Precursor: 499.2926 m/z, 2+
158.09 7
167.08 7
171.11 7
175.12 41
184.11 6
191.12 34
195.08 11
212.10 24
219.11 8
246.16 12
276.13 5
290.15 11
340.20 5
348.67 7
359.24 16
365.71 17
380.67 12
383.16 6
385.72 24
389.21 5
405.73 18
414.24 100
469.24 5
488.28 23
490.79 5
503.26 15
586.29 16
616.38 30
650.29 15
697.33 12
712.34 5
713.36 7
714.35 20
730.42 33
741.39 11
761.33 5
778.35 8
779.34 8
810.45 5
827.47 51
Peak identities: {"175.12": "y1", "246.16": "y2", "359.24": "y3", "488.28": "y4", "616.38": "y5", "730.42": "y6", "365.71": "y6^2", "827.47": "y7", "414.24": "y7^2", "171.11": "b2", "158.09": "y1-17", "810.45": "y7-17", "405.73": "y7-17^2", "184.11": "internal PN-28", "212.10": "internal PN", "340.20": "internal PNK", "469.24": "internal PNKE"}
First choice: GLPNKEIAR (confidence 0.99)
Molecular formula: C43H76N14O13; Mass error: -1.0 ppm; From protein: DNA-binding response regulator, LuxR family (SPO0161, Q5LWW0); Protein's organism: Ruegeria pomeroyi; Order not fixed by the main ion series: G1-L2
Another precursor seems to contribute: AFQM[+15.9949]NVDR (2+), giving b2 219.11, y2 290.15, y3 389.21, y4 503.26, y5 650.29, y6 778.35

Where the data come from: Organisms in this study: Alteromonas macleodii and Ruegeria pomeroyi DSS-3. Recorded for this sample: strain: DSS-3; material: cells; medium: acetate. Proteins were digested with trypsin. MS instrument: Orbitrap Fusion.